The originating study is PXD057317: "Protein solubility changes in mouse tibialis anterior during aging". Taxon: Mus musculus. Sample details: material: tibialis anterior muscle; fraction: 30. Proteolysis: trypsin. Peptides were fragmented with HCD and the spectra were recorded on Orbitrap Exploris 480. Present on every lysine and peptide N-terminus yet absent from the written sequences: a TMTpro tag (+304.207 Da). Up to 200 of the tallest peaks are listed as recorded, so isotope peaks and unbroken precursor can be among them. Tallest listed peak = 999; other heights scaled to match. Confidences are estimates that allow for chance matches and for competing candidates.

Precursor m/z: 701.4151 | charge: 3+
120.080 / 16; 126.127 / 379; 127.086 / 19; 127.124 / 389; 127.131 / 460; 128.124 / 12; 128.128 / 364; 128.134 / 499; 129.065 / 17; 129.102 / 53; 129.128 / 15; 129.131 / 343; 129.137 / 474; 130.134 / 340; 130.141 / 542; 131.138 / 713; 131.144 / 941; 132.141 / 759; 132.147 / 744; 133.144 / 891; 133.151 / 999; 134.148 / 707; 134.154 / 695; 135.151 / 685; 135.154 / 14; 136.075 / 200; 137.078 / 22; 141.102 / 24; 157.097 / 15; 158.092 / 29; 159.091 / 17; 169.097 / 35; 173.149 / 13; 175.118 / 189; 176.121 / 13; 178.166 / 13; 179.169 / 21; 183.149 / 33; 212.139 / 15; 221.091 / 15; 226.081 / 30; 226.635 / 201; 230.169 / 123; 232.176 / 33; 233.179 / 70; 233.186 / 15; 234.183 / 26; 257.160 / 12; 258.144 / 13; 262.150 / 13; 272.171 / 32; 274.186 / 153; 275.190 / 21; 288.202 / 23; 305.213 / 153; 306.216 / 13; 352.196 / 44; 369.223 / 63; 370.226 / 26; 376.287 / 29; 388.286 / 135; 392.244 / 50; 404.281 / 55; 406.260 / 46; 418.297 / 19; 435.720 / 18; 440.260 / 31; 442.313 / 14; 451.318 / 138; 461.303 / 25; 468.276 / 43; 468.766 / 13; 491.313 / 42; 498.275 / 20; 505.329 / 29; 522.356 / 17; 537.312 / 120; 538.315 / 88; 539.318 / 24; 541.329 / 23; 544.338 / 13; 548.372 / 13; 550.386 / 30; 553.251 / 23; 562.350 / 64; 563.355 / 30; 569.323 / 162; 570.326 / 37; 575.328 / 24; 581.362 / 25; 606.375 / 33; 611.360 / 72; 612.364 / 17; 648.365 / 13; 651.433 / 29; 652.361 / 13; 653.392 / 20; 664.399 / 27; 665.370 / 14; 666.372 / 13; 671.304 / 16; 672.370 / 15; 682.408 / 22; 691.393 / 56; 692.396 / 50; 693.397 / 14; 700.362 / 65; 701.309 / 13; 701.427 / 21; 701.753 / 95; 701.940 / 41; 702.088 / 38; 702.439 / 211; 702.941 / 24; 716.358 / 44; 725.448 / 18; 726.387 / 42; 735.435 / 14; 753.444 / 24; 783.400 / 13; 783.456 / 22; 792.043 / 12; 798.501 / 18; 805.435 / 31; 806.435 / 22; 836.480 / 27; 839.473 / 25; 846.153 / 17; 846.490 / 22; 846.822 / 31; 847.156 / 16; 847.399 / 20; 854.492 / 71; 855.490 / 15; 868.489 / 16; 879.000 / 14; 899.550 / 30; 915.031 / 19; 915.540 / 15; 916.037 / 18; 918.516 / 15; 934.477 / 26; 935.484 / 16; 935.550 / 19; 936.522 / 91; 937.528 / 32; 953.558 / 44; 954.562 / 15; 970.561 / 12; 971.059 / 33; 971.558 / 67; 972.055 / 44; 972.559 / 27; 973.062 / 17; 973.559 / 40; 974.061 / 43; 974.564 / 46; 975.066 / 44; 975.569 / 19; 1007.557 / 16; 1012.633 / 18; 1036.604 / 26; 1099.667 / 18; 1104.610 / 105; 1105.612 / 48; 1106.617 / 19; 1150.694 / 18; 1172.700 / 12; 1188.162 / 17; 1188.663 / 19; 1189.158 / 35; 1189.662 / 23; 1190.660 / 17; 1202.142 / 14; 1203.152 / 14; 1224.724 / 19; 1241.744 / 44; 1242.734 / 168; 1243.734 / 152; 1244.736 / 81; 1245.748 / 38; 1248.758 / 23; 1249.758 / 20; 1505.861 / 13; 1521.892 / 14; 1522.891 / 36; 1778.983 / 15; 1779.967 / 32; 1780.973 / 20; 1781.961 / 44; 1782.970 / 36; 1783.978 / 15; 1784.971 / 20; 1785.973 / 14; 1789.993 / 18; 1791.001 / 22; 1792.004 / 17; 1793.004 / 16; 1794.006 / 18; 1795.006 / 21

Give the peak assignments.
[(126.13, "reporter"), (127.12, "reporter"), (127.13, "reporter"), (128.12, "reporter"), (128.13, "reporter"), (128.13, "reporter"), (129.13, "reporter"), (129.13, "reporter"), (129.14, "reporter"), (130.13, "reporter"), (130.14, "reporter"), (131.14, "reporter"), (131.14, "reporter"), (132.14, "reporter"), (132.15, "reporter"), (133.14, "reporter"), (133.15, "reporter"), (134.15, "reporter"), (134.15, "reporter"), (135.15, "reporter"), (135.15, "reporter"), (136.08, "immonium Y"), (137.08, "immonium Y M+1"), (158.09, "y1-NH3"), (175.12, "y1"), (176.12, "y1 M+1"), (257.16, "y2-NH3"), (274.19, "y2"), (275.19, "y2 M+1"), (305.21, "cleaved tag"), (306.22, "cleaved tag M+1"), (468.28, "b1"), (581.36, "b2"), (664.40, "b3-H2O"), (682.41, "b3"), (783.46, "b4"), (836.48, "b5-H2O"), (854.49, "b5"), (855.49, "b5 M+1"), (915.03, "b11++"), (915.54, "b11++ M+1"), (916.04, "b11++ M+2"), (935.55, "y5"), (953.56, "b6"), (954.56, "b6 M+1"), (1036.60, "y6"), (1248.76, "y8"), (1249.76, "y8 M+1"), (1521.89, "y11")]

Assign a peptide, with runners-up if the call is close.
YLTTAVITNKDVR
Estimated confidence: 99%

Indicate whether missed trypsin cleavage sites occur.
1 altogether: after K10.

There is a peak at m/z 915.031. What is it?
That's b11++ at m/z 915.031, in other words the first 11 residues (YLTTAVITNKD), charge 2+.

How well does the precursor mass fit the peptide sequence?
With a calculated m/z of 701.4204, the error comes to -7.5 ppm.

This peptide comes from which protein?
Eukaryotic translation initiation factor 3 subunit E (Eif3e, P60229), residues 256 to 268.